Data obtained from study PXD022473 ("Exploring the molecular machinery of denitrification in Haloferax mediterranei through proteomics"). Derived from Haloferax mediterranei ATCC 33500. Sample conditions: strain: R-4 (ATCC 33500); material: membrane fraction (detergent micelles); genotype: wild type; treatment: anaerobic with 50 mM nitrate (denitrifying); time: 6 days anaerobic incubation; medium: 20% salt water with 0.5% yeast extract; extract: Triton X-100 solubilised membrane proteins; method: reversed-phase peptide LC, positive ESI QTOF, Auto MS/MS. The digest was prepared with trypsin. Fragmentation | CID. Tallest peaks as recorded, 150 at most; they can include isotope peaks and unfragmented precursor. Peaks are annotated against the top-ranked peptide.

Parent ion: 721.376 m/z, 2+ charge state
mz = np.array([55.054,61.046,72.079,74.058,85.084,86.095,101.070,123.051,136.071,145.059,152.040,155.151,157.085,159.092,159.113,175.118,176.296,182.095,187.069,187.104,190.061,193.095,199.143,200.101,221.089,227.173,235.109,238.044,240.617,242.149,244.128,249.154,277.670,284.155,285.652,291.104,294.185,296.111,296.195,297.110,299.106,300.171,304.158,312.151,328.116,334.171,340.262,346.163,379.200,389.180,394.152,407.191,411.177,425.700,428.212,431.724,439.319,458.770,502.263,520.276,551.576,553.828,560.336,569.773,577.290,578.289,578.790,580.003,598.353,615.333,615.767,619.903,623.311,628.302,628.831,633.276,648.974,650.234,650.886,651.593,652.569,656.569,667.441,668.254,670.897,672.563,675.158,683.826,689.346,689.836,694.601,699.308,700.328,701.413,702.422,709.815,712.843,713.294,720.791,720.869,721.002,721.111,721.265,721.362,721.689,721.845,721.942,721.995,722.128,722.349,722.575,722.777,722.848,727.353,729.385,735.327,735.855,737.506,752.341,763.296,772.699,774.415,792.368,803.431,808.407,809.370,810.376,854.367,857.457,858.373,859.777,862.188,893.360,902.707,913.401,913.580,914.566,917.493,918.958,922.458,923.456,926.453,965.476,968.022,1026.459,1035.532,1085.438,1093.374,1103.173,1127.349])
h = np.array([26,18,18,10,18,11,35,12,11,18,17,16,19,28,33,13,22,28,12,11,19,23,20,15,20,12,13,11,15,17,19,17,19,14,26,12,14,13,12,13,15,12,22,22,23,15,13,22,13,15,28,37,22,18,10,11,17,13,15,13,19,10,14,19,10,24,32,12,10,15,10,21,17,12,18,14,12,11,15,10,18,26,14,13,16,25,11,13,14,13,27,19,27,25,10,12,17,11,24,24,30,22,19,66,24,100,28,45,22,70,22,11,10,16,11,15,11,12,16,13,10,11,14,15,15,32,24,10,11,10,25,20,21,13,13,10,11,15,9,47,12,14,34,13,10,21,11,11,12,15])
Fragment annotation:
- y1, 175.118
- y2, 304.158
- y5, 623.311
- y6, 752.341
- y7, 809.370
- y8, 922.458
- y9, 1035.532
- b2, 187.104
- b3, 244.128
- b4, 407.191
- b5, 520.276
- y6-NH3, 735.327
- b4-H2O, 389.180
- b5-H2O, 502.263
- a2, 159.113
- parent-NH3^2, 712.843
- parent^2, 721.362
- immonium V, 72.079
- immonium L/I, 86.095
- y7 M+1, 810.376
- y8 M+1, 923.456
ID: SVGYIIGEYVGER
How sure: high
Elemental formula: C65H100N16O21
Protein's organism: Haloferax mediterranei
Observed mass: 1440.737 Da